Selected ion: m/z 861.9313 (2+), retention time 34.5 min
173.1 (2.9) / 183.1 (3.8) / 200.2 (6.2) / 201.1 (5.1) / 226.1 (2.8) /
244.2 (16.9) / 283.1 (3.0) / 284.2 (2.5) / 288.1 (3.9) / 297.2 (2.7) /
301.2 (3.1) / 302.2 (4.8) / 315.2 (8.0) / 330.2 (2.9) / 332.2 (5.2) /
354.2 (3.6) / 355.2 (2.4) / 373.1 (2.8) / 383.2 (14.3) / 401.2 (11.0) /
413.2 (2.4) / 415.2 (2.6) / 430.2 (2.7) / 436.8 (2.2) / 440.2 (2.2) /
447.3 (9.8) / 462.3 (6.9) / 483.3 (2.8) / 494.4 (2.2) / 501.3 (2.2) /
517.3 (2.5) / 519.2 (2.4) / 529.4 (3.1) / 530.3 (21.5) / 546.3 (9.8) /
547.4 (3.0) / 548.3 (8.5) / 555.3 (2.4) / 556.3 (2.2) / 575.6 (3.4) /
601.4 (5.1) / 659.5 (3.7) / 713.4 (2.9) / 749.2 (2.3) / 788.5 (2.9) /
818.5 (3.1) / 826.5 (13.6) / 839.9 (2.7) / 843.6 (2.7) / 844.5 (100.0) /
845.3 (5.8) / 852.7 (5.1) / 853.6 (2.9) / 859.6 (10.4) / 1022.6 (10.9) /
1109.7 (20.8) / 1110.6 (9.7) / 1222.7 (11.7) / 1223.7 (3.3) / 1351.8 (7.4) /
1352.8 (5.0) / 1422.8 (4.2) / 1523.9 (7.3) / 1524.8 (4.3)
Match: AQTAEISYAEIVDNAK
Confidence in the match: near certain
Formula: C74H119N19O28
Theoretical neutral mass: 1721.8472 Da
Error: +0.5 ppm
Share of listed intensity explained: 39%
Bond coverage: 13 of 15
Precursor neutral mass: 1721.848 Da
Ion assignments: b2-NH3 = 183.1, b3-H2O = 283.1, b3 = 301.2, y3-NH3 = 315.2, y3 = 332.2, b4-H2O = 354.2, y4 = 447.3, b5-H2O = 483.3, b5 = 501.3, y5-NH3 = 529.4, y5 = 546.3, y5 M+1 = 547.4, y10++ = 555.3, y6 = 659.5, y7 = 788.5, y15++ = 826.5, y8 = 859.6, y9 = 1022.6, y10 = 1109.7, y10 M+1 = 1110.6, y11 = 1222.7, y11 M+1 = 1223.7, y12 = 1351.8, y12 M+1 = 1352.8, y13 = 1422.8, y14 = 1523.9, y14 M+1 = 1524.8

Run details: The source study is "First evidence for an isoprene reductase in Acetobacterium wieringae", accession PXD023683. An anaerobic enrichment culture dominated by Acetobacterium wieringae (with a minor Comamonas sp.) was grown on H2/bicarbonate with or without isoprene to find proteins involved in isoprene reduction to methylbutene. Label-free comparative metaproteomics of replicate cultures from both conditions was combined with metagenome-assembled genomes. Recorded for this sample: organism: enrichment culture (Acetobacterium wieringae and Comamonas sp.); material: cells; medium: H2/bicarbonate minimal medium; treatment: isoprene; time: 10 days. The digesting enzyme was trypsin. Recorded with HCD fragmentation (instrument: Orbitrap Fusion Lumos). The fragment scans are low resolution (about ±0.5 m/z).